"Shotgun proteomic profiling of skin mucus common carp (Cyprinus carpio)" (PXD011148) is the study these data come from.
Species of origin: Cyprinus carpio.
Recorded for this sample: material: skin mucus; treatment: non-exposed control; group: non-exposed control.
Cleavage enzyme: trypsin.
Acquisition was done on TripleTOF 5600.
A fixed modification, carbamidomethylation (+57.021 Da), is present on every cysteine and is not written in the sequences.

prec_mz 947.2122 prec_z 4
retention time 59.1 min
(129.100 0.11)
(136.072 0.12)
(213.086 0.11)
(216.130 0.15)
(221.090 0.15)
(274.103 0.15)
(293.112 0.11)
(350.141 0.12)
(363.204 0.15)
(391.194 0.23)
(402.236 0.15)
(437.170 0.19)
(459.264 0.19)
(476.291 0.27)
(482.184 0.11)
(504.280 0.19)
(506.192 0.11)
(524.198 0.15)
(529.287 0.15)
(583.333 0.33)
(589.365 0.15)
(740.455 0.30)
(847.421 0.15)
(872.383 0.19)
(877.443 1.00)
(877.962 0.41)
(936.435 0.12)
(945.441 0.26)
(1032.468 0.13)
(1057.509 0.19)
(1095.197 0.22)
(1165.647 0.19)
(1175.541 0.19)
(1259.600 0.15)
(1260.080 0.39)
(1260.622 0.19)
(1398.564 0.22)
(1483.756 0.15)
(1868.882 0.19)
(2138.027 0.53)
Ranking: {"LGYGLLSGEYSKPAPDPGDDPSSSTEPRGDQVGIAPR": "90%"}
Modifications: none
Monoisotopic mass: 3784.8180 Da
Intensity explained: 44%
Bonds covered: 9 of 36
Order not fixed by the main ion series: L1-G4, L6-K12, P13-A14, P15-D16, P17-D19, P21-E26, P27-D30, Q31-R37
Assigned peaks:
877.443,y17^2+
2138.027,y21
583.333,y11^2+
740.455,y7
391.194,b4
1868.882,y18
504.280,b5
1165.647,y11
1175.541,y23^2+
437.170,int. SGEY
1259.600,y25^2+
274.103,int. SGE
363.204,a4